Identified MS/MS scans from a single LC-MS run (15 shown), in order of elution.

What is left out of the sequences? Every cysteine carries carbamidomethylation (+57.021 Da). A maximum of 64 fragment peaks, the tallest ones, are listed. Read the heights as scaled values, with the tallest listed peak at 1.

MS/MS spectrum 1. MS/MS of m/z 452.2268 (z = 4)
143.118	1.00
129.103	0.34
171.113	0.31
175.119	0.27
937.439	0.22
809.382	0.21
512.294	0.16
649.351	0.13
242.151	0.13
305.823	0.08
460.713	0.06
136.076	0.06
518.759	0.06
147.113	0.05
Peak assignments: 175.119 is y1 | 512.294 is y4 | 649.351 is y5 | 809.382 is y6 | 937.439 is y7 | 518.759 is y8^2 | 171.113 is b2 | 242.151 is b3 | 460.713 is y7-NH3^2 | 143.118 is a2
First choice: AVAVGSGNNVQCHSHLR
Est. probability: 99%
Next best: none
Chemical formula: C73H120N28O24S; Order taken from the database: A1-V2, V4-N9, S14-L16

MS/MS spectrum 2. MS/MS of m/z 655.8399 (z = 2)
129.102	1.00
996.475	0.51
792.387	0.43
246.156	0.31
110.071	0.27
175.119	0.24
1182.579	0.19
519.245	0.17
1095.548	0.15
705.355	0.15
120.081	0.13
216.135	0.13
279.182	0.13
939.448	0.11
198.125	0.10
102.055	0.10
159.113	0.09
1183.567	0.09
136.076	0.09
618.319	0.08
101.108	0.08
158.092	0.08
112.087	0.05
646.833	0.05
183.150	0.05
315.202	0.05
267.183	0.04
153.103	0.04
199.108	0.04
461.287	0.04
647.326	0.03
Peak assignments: 175.119 is y1 | 246.156 is y2 | 519.245 is y5 | 618.319 is y6 | 705.355 is y7 | 792.387 is y8 | 939.448 is y9 | 996.475 is y10 | 1095.548 is y11 | 1182.579 is y12 | 216.135 is b2 | 315.202 is b3 | 158.092 is y1-NH3 | 198.125 is b2-H2O | 199.108 is b2-NH3 | 101.108 is a1 | 646.833 is prec-H2O^2 | 647.326 is prec-NH3^2 | 102.055 is imm E | 112.087 is imm R-NH3 | 120.081 is imm F
First choice: KSVGFSSVGSEAR
Est. probability: 99%
Next best: none
Chemical formula: C55H91N17O20; Order taken from the database: G9-E11

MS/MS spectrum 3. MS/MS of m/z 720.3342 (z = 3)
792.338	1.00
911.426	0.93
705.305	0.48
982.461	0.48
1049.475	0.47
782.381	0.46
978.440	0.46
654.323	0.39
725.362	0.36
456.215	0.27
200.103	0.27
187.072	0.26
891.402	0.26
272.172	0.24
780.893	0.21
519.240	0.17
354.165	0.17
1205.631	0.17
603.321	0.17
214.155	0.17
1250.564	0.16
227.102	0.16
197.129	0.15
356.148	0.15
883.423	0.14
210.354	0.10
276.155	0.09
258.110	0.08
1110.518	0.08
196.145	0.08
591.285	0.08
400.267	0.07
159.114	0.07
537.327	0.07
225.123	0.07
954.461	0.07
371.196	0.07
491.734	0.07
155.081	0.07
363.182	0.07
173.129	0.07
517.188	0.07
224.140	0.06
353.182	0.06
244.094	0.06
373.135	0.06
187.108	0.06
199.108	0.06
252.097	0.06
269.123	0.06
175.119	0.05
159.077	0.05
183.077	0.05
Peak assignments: 276.155 is y2 | 519.240 is y4 | 705.305 is y6 | 792.338 is y7 | 891.402 is y8 | 978.440 is y9 | 1049.475 is y10 | 654.323 is b6 | 725.362 is b7 | 363.182 is b7^2 | 782.381 is b8 | 911.426 is b9 | 456.215 is b9^2 | 982.461 is b10 | 491.734 is b10^2 | 1110.518 is b11 | 591.285 is b12^2 | 883.423 is a9 | 954.461 is a10 | 159.077 is internal AS | 159.114 is internal SV-CO | 187.072 is internal GE | 187.108 is internal SV | 200.103 is internal AQ | 244.094 is internal EN | 258.110 is internal EAG | 373.135 is internal ENE
First choice: RPAEAEAGEAQASVSGENEEK
Est. probability: 99%
Next best: none
Chemical formula: C86H139N27O38; Order taken from the database: R1-E6, G16-E17, N18-E19, E20-K21

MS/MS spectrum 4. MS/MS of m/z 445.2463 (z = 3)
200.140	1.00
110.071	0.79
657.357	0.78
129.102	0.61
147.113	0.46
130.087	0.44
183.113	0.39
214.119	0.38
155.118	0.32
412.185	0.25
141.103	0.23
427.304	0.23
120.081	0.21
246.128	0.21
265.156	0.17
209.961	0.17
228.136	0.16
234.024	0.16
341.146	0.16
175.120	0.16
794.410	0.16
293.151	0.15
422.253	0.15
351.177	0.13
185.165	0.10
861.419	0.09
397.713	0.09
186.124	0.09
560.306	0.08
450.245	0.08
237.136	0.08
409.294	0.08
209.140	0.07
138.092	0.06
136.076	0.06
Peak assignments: 147.113 is y1 | 560.306 is y5 | 657.357 is y6 | 794.410 is y7 | 397.713 is y7^2 | 228.136 is b2 | 129.102 is y1-H2O | 130.087 is y1-NH3 | 200.140 is a2 | 186.124 is internal VN-CO | 209.140 is internal VH-CO | 214.119 is internal VN | 237.136 is internal VH | 341.146 is internal PEN | 351.177 is internal NVH | 412.185 is internal PENA | 450.245 is internal VNVH | 110.071 is imm H
First choice: NLVNVHPENAVK
Est. probability: 90%
Next best: none
Chemical formula: C58H96N18O18; Order taken from the database: N1-L2, V3-V5, E8-V11

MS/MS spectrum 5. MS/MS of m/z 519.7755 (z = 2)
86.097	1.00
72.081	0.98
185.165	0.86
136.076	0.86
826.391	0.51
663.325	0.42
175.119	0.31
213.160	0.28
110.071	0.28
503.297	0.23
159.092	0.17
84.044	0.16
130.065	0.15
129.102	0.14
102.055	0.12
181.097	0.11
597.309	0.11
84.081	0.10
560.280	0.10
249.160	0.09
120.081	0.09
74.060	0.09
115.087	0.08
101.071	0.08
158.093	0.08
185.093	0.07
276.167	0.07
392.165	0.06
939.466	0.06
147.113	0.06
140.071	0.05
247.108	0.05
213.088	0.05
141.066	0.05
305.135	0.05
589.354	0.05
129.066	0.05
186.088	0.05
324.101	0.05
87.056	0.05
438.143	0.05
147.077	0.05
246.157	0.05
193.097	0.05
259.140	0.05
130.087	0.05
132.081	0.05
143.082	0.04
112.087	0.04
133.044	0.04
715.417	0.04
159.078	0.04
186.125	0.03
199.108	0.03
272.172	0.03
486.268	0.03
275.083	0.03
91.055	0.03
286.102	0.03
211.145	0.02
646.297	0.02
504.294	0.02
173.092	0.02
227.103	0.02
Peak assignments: 175.119 is y1 | 276.167 is y2 | 503.297 is y4 | 663.325 is y5 | 826.391 is y6 | 939.466 is y7 | 213.160 is b2 | 158.093 is y1-NH3 | 259.140 is y2-NH3 | 486.268 is y4-NH3 | 646.297 is y5-NH3 | 185.165 is a2 | 275.083 is internal CN | 324.101 is internal YC | 438.143 is internal YCN | 72.081 is imm V | 74.060 is imm T | 86.097 is imm L/I | 87.056 is imm N | 112.087 is imm R-NH3 | 133.044 is imm C(cam) | 136.076 is imm Y
First choice: VLYCNLTR
Est. probability: 99%
Next best: none
Chemical formula: C45H75N13O13S; Order taken from the database: N5-L6

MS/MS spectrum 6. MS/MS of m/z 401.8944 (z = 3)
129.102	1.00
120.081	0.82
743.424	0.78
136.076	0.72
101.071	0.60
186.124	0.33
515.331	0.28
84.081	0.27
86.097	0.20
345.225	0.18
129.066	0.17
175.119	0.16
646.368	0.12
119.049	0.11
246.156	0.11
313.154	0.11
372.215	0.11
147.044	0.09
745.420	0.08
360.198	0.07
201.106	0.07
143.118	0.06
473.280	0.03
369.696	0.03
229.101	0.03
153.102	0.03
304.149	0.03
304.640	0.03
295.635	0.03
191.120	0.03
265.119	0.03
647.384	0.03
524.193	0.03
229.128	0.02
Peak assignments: 175.119 is y1 | 246.156 is y2 | 345.225 is y3 | 515.331 is y5 | 646.368 is y6 | 743.424 is y7 | 372.215 is y7^2 | 129.066 is b2 | 229.128 is y2-NH3 | 101.071 is a2 | 186.124 is internal GK | 201.106 is internal PM-CO | 229.101 is internal PM | 84.081 is imm K-NH3 | 86.097 is imm L/I | 120.081 is imm F
First choice: GAFGKPMGLVAR
Est. probability: 99%
Next best: none
Chemical formula: C54H90N16O13S; Order taken from the database: G1-A2, F3-K5, G8-L9

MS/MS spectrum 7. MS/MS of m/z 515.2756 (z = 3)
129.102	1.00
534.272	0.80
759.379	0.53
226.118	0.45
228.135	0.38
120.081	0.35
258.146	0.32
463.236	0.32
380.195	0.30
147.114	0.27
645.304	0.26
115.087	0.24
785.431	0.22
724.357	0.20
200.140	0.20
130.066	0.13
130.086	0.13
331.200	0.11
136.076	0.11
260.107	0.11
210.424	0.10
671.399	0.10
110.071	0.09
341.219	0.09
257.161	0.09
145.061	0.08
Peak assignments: 147.114 is y1 | 463.236 is y4 | 534.272 is y5 | 759.379 is y7 | 380.195 is y7^2 | 671.399 is b6 | 785.431 is b7 | 129.102 is y1-H2O | 130.086 is y1-NH3 | 257.161 is y2-H2O | 258.146 is y2-NH3 | 645.304 is y6-NH3 | 200.140 is internal LN-CO | 226.118 is internal PQ | 228.135 is internal LN | 260.107 is internal MQ | 341.219 is internal LNL
First choice: MKLNLANPQAGMQK
Est. probability: 90%
Next best: none
Chemical formula: C65H114N20O19S2; Order taken from the database: M1-A6, P8-Q9, G11-Q13

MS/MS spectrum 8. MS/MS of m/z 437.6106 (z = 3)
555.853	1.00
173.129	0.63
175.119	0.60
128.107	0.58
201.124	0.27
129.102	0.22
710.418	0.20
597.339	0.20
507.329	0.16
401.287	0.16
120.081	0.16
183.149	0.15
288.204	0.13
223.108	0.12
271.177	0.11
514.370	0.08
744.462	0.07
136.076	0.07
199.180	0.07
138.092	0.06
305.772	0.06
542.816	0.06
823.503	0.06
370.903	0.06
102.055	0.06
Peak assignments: 175.119 is y1 | 288.204 is y2 | 401.287 is y3 | 514.370 is y4 | 744.462 is y6 | 507.329 is y8^2 | 555.853 is y9^2 | 370.903 is y9^3 | 201.124 is b2 | 271.177 is y2-NH3 | 173.129 is a2 | 597.339 is internal PIRTE | 710.418 is internal PIRTEI | 102.055 is imm E
First choice: VTPIRTEIIIR
Est. probability: 99%
Next best: none
Chemical formula: C59H107N17O16; Order taken from the database: V1-T2, I4-R5, T6-E7

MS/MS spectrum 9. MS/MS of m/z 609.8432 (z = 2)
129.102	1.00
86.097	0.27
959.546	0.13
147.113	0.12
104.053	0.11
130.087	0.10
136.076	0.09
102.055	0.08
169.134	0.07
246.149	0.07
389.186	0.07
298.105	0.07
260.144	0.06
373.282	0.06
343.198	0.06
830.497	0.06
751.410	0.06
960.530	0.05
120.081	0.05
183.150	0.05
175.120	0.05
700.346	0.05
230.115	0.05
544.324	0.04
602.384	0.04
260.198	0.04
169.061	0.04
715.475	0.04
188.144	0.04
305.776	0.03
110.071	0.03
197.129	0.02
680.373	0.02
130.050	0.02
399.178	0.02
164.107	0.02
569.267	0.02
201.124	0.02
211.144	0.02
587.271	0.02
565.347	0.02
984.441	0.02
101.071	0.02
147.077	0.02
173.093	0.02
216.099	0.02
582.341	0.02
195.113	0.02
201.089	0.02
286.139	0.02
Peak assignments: 147.113 is y1 | 260.198 is y2 | 373.282 is y3 | 602.384 is y5 | 715.475 is y6 | 830.497 is y7 | 959.546 is y8 | 544.324 is y9^2 | 260.144 is b2 | 389.186 is b3 | 129.102 is y1-H2O | 130.087 is y1-NH3 | 700.346 is b6-H2O | 343.198 is internal LTQ | 86.097 is imm L/I | 101.071 is imm Q | 102.055 is imm E | 104.053 is imm M
First choice: MKEDLTQLIK
Est. probability: 99%
Next best: none
Chemical formula: C53H95N13O17S; Order taken from the database: T6-Q7

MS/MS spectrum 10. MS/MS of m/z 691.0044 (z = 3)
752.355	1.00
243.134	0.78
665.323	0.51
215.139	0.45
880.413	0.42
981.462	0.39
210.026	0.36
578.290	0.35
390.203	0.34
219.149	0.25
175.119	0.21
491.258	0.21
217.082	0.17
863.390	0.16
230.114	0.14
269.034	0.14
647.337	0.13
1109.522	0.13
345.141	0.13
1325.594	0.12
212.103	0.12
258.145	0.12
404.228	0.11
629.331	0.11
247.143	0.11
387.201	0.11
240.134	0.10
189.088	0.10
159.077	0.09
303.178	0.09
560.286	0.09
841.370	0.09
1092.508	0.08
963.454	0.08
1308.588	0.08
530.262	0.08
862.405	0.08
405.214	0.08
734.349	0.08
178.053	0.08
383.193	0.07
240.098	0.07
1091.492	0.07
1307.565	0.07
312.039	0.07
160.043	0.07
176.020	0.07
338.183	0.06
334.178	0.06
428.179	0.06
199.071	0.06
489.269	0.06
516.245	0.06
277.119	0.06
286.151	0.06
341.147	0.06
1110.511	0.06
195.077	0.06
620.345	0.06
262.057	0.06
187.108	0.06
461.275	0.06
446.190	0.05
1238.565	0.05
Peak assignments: 175.119 is y1 | 303.178 is y2 | 404.228 is y3 | 491.258 is y4 | 578.290 is y5 | 665.323 is y6 | 752.355 is y7 | 880.413 is y8 | 981.462 is y9 | 1109.522 is y10 | 1238.565 is y11 | 1325.594 is y12 | 243.134 is b2 | 390.203 is b3 | 489.269 is b4 | 647.337 is b6 | 286.151 is y2-NH3 | 387.201 is y3-NH3 | 560.286 is y5-H2O | 734.349 is y7-H2O | 862.405 is y8-H2O | 863.390 is y8-NH3 | 963.454 is y9-H2O | 629.331 is b6-H2O | 215.139 is a2 | 461.275 is a4 | 159.077 is internal SA | 187.108 is internal VS | 189.088 is internal ST | 199.071 is internal SE-H2O | 212.103 is internal QT-H2O | 217.082 is internal SE | 219.149 is internal FV-CO | 230.114 is internal QT | 240.134 is internal VSA-H2O | 247.143 is internal FV | 258.145 is internal VSA | 277.119 is internal EF | 334.178 is internal FVS | 345.141 is internal SEQ | 405.214 is internal FVSA | 446.190 is internal SEQT
First choice: LEFVSAVSEQTQSSSSTQR
Est. probability: 99%
Next best: none
Chemical formula: C85H139N25O35; Order taken from the database: L1-E2, S5-A6

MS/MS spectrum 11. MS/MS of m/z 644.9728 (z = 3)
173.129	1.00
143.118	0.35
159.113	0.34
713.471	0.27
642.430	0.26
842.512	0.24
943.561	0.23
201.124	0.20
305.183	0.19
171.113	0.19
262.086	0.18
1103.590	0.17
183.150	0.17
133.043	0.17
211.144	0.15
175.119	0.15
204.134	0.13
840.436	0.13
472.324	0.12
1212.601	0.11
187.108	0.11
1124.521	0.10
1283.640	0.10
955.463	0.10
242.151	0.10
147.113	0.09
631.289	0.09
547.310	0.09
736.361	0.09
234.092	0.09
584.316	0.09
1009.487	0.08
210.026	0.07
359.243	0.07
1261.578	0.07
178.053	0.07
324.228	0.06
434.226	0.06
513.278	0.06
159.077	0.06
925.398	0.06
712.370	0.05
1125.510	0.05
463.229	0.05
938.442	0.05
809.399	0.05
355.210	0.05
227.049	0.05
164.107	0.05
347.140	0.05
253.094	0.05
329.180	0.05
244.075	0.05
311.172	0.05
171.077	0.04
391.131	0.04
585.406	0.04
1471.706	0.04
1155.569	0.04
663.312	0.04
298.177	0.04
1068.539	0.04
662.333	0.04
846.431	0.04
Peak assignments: 147.113 is y1 | 204.134 is y2 | 305.183 is y3 | 434.226 is y4 | 547.310 is y5 | 662.333 is y6 | 938.442 is y8 | 1009.487 is y9 | 1261.578 is y11 | 631.289 is y11^2 | 1471.706 is y13 | 736.361 is y13^2 | 201.124 is b2 | 809.399 is b7 | 187.108 is y2-NH3 | 173.129 is a2 | 463.229 is internal PLHD | 663.312 is internal PLHDAE | 133.043 is imm C(cam)
First choice: TVTCPLHDAEFDLETGK
Est. probability: 99%
Next best: none
Chemical formula: C83H129N21O30S; Order taken from the database: T1-V2, T3-C4, P5-L6, E10-F11
Apparently also in the isolation window: GLASPLLAGSLDGAQASAHAK, charge 3, m/z 645.68; its peaks: 171.113 is b2 | 242.151 is b3 | 329.180 is b4 | 355.210 is y3 | 513.278 is y5 | 584.316 is y6 | 712.370 is y7 | 840.436 is y9 | 955.463 is y10 | 1068.539 is y11 | 1212.601 is y13 | 1283.640 is y14

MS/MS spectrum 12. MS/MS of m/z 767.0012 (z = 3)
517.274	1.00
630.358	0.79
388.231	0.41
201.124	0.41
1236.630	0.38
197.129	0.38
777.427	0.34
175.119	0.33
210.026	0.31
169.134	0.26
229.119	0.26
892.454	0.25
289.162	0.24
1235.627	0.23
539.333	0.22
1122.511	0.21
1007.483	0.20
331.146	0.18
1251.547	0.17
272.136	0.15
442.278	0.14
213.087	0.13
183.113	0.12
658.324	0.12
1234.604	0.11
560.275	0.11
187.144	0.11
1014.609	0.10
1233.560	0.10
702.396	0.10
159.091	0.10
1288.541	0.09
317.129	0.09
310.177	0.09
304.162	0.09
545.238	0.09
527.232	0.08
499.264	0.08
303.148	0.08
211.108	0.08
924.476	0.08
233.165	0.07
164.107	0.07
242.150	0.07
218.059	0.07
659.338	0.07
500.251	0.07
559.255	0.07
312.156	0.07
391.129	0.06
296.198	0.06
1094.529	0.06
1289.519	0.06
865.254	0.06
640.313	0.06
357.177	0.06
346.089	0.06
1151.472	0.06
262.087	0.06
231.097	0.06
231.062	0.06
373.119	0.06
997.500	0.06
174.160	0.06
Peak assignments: 175.119 is y1 | 289.162 is y2 | 388.231 is y3 | 517.274 is y4 | 630.358 is y5 | 777.427 is y6 | 892.454 is y7 | 1007.483 is y8 | 1122.511 is y9 | 1251.547 is y10 | 229.119 is b2 | 545.238 is b5 | 658.324 is b6 | 272.136 is y2-NH3 | 499.264 is y4-H2O | 500.251 is y4-NH3 | 211.108 is b2-H2O | 310.177 is b3-H2O | 527.232 is b5-H2O | 640.313 is b6-H2O | 201.124 is a2 | 213.087 is internal TE-H2O | 218.059 is internal CG | 231.062 is internal DD | 231.097 is internal TE | 262.087 is internal CT | 317.129 is internal VCG | 331.146 is internal CGI | 346.089 is internal DDD | 373.119 is internal CTE-H2O | 391.129 is internal CTE
First choice: EVVCGICTEEDDDFIEVNR
Est. probability: 99%
Next best: none
Chemical formula: C94H147N25O38S2; Order taken from the database: E1-V2, V3-G5, C7-E9

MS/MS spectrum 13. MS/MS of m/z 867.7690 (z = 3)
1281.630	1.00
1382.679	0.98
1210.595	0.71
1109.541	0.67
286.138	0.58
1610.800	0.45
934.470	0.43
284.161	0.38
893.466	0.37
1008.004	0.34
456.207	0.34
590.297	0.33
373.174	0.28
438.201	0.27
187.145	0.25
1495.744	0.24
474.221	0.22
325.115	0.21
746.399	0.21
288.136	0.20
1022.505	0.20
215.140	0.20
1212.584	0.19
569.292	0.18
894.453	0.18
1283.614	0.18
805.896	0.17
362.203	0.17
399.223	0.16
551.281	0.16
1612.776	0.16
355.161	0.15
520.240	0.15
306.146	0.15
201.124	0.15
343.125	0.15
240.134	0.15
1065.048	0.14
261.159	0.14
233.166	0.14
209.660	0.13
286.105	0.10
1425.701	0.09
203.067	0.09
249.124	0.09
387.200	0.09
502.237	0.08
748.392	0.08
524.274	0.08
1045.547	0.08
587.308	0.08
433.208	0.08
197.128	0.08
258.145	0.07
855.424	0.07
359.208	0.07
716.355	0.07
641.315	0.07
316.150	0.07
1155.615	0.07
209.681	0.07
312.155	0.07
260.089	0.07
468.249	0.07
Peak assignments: 362.203 is y3 | 590.297 is y5 | 746.399 is y6 | 893.466 is y7 | 1022.505 is y8 | 1109.541 is y9 | 1210.595 is y10 | 1281.630 is y11 | 641.315 is y11^2 | 1382.679 is y12 | 1495.744 is y13 | 748.392 is y13^2 | 1610.800 is y14 | 805.896 is y14^2 | 855.424 is y15^2 | 934.470 is y17^2 | 1008.004 is y18^2 | 286.138 is b3 | 373.174 is b4 | 474.221 is b5 | 587.308 is b6 | 355.161 is b4-H2O | 456.207 is b5-H2O | 569.292 is b6-H2O | 716.355 is b7-H2O | 258.145 is a3 | 187.145 is internal TL-CO | 197.128 is internal TL-H2O | 201.124 is internal TV | 203.067 is internal DS | 215.140 is internal TL | 233.166 is internal LF-CO | 260.089 is internal GDS | 261.159 is internal LF | 288.136 is internal FGT-H2O | 306.146 is internal FGT | 316.150 is internal TVD
First choice: LGDSTLFGTVDLTATSEFRPMSQK
Est. probability: 99%
Next best: none
Chemical formula: C113H181N29O39S; Order taken from the database: L1-D3, G8-T9, P20-M21, S22-K24

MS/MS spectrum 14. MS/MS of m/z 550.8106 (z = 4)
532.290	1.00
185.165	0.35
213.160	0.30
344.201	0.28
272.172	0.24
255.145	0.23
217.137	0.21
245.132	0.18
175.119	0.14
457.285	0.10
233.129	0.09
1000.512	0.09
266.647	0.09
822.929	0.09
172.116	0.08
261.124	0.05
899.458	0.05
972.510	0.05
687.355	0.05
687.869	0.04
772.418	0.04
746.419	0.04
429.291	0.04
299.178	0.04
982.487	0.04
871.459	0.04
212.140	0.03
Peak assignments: 175.119 is y1 | 272.172 is y2 | 532.290 is y4 | 266.647 is y4^2 | 746.419 is y6 | 687.355 is y11^2 | 772.418 is y13^2 | 822.929 is y14^2 | 213.160 is b2 | 344.201 is b3 | 457.285 is b4 | 255.145 is y2-NH3 | 1000.512 is y8-NH3 | 185.165 is a2 | 429.291 is a4 | 217.137 is internal ML-CO | 233.129 is internal PY-CO | 245.132 is internal ML | 261.124 is internal PY
First choice: LVMLVTGIENIRDTIPYPR
Est. probability: 99%
Next best: none
Chemical formula: C99H166N26O28S; Order taken from the database: L1-V2, G7-I8, E9-D13, T14-I15, P16-Y17

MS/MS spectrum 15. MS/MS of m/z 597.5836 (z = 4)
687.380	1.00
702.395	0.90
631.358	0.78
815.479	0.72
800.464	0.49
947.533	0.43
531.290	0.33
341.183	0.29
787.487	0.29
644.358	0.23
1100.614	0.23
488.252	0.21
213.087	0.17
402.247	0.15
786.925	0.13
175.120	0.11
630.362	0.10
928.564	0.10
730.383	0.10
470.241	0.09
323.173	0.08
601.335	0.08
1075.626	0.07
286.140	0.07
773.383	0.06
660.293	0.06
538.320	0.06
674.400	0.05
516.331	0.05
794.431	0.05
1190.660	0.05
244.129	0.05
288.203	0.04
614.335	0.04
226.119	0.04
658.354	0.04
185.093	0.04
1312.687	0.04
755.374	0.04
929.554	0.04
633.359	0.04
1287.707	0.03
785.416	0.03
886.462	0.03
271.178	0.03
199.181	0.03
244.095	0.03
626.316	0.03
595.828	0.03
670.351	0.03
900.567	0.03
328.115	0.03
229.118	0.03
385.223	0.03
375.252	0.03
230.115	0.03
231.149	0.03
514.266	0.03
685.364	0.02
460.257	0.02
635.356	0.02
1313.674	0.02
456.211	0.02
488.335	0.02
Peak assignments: 175.120 is y1 | 288.203 is y2 | 402.247 is y3 | 531.290 is y4 | 630.362 is y5 | 687.380 is y6 | 800.464 is y7 | 947.533 is y8 | 1075.626 is y9 | 538.320 is y9^2 | 1190.660 is y10 | 595.828 is y10^2 | 1287.707 is y11 | 644.358 is y11^2 | 730.383 is y13^2 | 786.925 is y14^2 | 516.331 is b4 | 631.358 is b5 | 702.395 is b6 | 815.479 is b7 | 928.564 is b8 | 1100.614 is b10 | 1312.687 is b12 | 794.431 is b14^2 | 271.178 is y2-NH3 | 385.223 is y3-NH3 | 514.266 is y4-NH3 | 670.351 is y6-NH3 | 635.356 is y11-H2O^2 | 614.335 is b5-NH3 | 685.364 is b6-NH3 | 375.252 is a3 | 488.335 is a4 | 674.400 is a6 | 787.487 is a7 | 900.567 is a8 | 185.093 is internal DP-CO | 213.087 is internal DP | 229.118 is internal LD | 244.095 is internal EN | 244.129 is internal DK | 286.140 is internal IGD | 328.115 is internal DPD | 341.183 is internal PDK | 456.211 is internal DPDK | 488.252 is internal PDKF | 601.335 is internal PDKFI | 658.354 is internal PDKFIG
First choice: RFVLDAIIGDPDKFIGVENLR
Est. probability: 99%
Next best: none
Chemical formula: C109H175N29O31; Order taken from the database: R1-L4, G9-D10

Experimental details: Species: Toxoplasma gondii RH. The sample: strain: RH; material: tachyzoites (purified from human foreskin fibroblasts); treatment: biotin 160 µM; time: 18 h; medium: D10 medium on human foreskin fibroblasts; extract: streptavidin pull-down of biotinylated proteins, on-bead trypsin digest. The digesting enzyme was trypsin. The data come from Q Exactive.